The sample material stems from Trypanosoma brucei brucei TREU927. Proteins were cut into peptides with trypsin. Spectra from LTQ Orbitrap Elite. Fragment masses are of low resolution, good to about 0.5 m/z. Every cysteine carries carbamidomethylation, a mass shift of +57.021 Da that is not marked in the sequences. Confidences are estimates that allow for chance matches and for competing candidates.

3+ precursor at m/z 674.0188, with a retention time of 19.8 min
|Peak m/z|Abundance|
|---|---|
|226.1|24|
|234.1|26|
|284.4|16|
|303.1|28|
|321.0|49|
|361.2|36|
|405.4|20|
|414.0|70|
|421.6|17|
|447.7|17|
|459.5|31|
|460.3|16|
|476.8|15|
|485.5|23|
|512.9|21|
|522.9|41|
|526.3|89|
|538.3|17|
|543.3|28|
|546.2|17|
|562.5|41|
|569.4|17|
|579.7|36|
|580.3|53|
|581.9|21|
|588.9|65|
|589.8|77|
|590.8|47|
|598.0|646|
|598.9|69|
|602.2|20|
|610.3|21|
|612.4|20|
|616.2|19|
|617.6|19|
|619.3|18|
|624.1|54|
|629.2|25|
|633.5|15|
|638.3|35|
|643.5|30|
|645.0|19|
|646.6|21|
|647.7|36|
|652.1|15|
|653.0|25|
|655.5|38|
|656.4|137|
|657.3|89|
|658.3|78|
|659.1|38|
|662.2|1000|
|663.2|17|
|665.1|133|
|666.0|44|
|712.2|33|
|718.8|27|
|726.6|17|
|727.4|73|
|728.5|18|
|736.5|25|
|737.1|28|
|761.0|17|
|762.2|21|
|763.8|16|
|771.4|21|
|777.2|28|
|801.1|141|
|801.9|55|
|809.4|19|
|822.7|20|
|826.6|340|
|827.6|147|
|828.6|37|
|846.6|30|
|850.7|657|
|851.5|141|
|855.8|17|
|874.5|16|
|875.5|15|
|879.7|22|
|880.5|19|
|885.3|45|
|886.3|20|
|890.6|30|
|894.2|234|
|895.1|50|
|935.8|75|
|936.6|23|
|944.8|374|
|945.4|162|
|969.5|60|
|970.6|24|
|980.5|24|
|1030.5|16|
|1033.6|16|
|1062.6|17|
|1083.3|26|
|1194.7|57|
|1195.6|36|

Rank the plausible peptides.
1. KQQLASAVPQPSHVEVSTN [99%]

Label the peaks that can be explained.
y2 234.1
y3 321.0
y9 969.5
y11 1194.7
y11 2+ 598.0
b6 656.4
b8 826.6
b10 2+ 526.3
b14 2+ 736.5
b15 2+ 801.1
b16 2+ 850.7
b17 2+ 894.2
b18 2+ 944.8
y3-H2O 303.1
b8 M+1 827.6
y9 M+1 970.6
y11 M+1 1195.6

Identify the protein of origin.
39S ribosomal protein L28, mitochondrial (Tb06.4F7.280, Q586A2), residues 223 to 241.